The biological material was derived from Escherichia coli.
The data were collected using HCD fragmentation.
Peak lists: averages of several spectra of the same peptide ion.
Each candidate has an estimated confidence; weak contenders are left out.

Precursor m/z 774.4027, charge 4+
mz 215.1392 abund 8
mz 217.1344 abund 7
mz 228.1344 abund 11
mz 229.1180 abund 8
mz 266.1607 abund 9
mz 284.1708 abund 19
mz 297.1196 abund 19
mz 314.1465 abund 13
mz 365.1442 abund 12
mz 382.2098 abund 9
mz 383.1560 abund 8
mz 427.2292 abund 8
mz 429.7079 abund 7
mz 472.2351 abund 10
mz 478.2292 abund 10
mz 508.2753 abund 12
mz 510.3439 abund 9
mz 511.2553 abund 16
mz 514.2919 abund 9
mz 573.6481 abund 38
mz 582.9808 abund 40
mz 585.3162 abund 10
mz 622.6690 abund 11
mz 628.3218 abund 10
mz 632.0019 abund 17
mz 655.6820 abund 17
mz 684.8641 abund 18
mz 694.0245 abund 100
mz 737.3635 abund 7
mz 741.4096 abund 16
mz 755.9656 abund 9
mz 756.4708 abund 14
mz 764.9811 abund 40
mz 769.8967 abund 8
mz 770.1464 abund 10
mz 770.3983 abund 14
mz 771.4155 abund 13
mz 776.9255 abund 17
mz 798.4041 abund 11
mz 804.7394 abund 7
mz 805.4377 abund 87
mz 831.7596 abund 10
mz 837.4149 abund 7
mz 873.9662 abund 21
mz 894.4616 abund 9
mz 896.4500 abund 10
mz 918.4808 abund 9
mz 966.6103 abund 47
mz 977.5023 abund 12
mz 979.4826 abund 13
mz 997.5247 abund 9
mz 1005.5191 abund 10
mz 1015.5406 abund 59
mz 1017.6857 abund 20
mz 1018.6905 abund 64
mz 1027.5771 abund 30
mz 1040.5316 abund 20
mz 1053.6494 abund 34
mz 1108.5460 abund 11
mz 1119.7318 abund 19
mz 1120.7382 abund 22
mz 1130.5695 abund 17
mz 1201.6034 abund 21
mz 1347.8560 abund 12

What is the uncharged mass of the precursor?
3093.582 Da, which is the difference m/z − 1.00728 multiplied by 4.

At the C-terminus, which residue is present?
Lysine, K.

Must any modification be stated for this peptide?
Nope.

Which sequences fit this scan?
#1 SDRIDRDVINALIAGHFADPFSVLGMHK (confidence 99%)

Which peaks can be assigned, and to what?
internal IN 228.13, internal ID 229.12, y2-18 266.16, y2 284.17, b7^2 429.71, y9^2 508.28, b16^3 582.98, y5 585.32, b11^2 628.32, b17^3 632.00, b18^3 655.68, b12^2 684.86, b19^3 694.02, b13^2 741.41, parent-18^4 769.90, parent-17^4 770.15, parent-17^4 iso1 770.40, y7 771.42, b14^2 776.93, b15^2 805.44, b16^2 873.97, y8 918.48, y9-18 997.52, y9 1015.54, b19^2 1040.53, y10 1130.57, y11 1201.60